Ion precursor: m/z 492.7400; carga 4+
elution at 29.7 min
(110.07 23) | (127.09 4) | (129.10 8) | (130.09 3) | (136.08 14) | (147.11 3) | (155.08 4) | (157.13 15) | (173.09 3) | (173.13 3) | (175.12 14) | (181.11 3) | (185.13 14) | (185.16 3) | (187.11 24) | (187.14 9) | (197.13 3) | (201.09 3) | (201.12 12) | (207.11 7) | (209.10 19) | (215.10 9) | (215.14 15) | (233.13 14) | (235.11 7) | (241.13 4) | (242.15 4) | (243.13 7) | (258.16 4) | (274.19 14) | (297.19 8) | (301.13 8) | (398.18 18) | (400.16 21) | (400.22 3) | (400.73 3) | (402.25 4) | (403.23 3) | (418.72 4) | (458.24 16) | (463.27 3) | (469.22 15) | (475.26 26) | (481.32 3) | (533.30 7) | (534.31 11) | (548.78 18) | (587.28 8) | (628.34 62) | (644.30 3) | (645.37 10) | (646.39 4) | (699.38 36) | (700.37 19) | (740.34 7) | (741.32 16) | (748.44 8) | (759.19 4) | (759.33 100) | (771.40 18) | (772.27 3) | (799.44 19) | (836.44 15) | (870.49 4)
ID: TRAEEGDIPYHAPQ[+0.9840]QVR 0.60; else TRAEEGDIPYHAPQQ[+0.9840]VR 0.30
From protein: IQ domain-containing protein N (IQCN, Q9H0B3)
Organism: Homo sapiens
Peak assignments, taking the likeliest candidate: b7+ at 759.33, y5+ at 628.34, y6+ at 699.38, Imm-H at 110.07, int(HA) at 209.10, y9++ at 548.78, int(PYH) at 398.18, b7-H2O+ at 741.32, b4+ at 458.24, int(PYHA) at 469.22, y7+ at 836.44, Imm-Y at 136.08, y2+ at 274.19, y1+ at 175.12, b5+ at 587.28, int(YH) at 301.13, b2-NH3+ at 241.13, y7++ at 418.72, y3+ at 402.25, b2+ at 258.16, int(HA-CO) at 181.11, int(AE) at 201.09, b6+ at 644.30, int(AE-CO) at 173.09

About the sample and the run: The material is from Homo sapiens. The digesting enzyme was trypsin. Tandem mass spectra were obtained by HCD.